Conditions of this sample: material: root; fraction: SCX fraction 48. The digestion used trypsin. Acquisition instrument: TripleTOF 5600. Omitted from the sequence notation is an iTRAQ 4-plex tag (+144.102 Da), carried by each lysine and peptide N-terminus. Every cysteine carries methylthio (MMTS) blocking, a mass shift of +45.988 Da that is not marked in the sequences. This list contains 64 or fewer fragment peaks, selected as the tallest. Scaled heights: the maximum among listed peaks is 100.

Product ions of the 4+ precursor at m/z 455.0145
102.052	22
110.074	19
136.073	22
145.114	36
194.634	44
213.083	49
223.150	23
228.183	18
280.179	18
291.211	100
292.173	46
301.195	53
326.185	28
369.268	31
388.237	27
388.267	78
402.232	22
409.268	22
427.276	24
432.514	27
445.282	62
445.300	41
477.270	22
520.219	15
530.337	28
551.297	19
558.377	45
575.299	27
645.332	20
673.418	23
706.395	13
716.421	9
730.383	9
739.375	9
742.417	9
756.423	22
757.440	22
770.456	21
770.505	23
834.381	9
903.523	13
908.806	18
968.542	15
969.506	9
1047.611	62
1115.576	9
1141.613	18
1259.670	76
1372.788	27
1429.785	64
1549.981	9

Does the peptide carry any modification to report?
None.

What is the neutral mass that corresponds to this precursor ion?
Mass (neutral) 1816.029 Da, computed as (m/z − 1.00728) × 4.

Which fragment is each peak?
291.211: y1 | 388.267: y2 | 194.634: y2(2+) | 445.282: y3 | 223.150: y3(2+) | 558.377: y4 | 770.456: y6 | 292.173: b1 | 575.299: b4 | 1047.611: b7 | 1259.670: b9 | 1372.788: b10 | 1429.785: b11 | 427.276: y3-H2O | 706.395: b11-H2O(2+)

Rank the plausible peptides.
FPEGSLKPDLGPK
Conf.: 99%

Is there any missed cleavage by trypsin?
Count: 0.